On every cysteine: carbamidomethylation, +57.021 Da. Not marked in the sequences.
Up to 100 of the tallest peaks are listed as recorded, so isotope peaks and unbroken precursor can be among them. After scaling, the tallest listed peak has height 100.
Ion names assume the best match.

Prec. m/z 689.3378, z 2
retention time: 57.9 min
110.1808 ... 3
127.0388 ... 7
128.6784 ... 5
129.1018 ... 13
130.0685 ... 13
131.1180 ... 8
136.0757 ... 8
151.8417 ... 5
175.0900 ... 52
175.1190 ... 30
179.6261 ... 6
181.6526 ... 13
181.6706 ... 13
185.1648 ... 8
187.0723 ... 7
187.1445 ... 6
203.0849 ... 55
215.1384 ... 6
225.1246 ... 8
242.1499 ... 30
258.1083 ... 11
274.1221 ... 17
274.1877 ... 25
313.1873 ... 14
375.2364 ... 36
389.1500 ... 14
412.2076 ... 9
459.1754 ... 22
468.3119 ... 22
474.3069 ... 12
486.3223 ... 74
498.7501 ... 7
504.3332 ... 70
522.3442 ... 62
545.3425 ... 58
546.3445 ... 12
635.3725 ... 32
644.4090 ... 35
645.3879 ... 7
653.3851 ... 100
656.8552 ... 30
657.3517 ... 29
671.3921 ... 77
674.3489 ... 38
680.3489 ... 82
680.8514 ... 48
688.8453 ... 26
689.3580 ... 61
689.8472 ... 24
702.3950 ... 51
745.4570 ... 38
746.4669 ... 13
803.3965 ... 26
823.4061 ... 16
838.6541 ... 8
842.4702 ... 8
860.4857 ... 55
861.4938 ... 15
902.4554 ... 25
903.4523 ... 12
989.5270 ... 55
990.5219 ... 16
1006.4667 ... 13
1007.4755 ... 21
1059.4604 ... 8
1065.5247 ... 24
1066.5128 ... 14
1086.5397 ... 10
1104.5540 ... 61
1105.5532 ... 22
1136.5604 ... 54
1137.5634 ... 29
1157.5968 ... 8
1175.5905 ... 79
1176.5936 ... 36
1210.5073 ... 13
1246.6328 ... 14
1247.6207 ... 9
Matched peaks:
175.1190	y1 +R
274.1877	y2 +V
375.2364	y3 +T
474.3069	y4 +V
545.3425	y5 +A
644.4090	y6 +V
745.4570	y7 +T
860.4857	y8 +D
989.5270	y9 +E
1104.5540	y10 +D
1175.5905	y11 +A
1246.6328	y12 +A
203.0849	b2 +MA
274.1221	b3 +A
389.1500	b4 +D
842.4702	y8-H2O
1086.5397	y10-H2O
175.0900	a2
258.1083	internal AAD
546.3445	y5 isotope
746.4669	y7 isotope
861.4938	y8 isotope
990.5219	y9 isotope
1105.5532	y10 isotope
1176.5936	y11 isotope
Possible sequences:
1. MAADEDTVAVTVR 0.99
PTMs: none; Monoisotopic mass: 1376.6606 Da; Error: +0.3 ppm; Intensity explained: 37%; Bond coverage: 12 of 12; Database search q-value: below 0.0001; Protein match: Sensor histidine kinase MtrB (mtrB, P9WGK9); Residues: 437-449; Protein's organism: Mycobacterium tuberculosis
Likely interfering peptide: LQAYVEPSTDVR (2+), giving b2 242.1499, b3 313.1873, y6 674.3489, y8 902.4554, y9 1065.5247, y10 1136.5604

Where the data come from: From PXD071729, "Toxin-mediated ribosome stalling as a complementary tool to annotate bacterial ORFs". Taxonomy: Mycobacterium tuberculosis H37Rv. The proteins underwent trypsin digestion. Recorded on Orbitrap Eclipse.